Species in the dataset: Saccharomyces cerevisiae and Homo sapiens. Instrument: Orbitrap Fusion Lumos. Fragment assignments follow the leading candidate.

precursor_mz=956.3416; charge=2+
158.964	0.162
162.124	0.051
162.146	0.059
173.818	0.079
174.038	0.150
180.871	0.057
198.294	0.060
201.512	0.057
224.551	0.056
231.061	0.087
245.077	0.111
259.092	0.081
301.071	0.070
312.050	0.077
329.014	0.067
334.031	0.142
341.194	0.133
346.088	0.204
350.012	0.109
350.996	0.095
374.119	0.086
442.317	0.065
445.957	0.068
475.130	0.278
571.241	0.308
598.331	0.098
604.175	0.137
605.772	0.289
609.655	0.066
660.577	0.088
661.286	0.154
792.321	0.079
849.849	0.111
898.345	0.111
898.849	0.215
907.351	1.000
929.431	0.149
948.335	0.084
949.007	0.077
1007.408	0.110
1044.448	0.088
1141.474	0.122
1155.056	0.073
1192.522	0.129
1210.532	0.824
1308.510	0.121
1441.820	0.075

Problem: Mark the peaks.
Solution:
341.194  y3
598.331  y5
929.431  y8
1308.510  y11
231.061  b2
346.088  b3
475.130  b4
604.175  b5
1210.532  y11-98
605.772  y11-98^2+
792.321  y14-98^2+
907.351  parent-98^2+
245.077  int. DE
259.092  int. EE
374.119  int. DEE

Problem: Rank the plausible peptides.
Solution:
1. DDDEEPS(+79.97)DSEDKEHGK: very high, 98%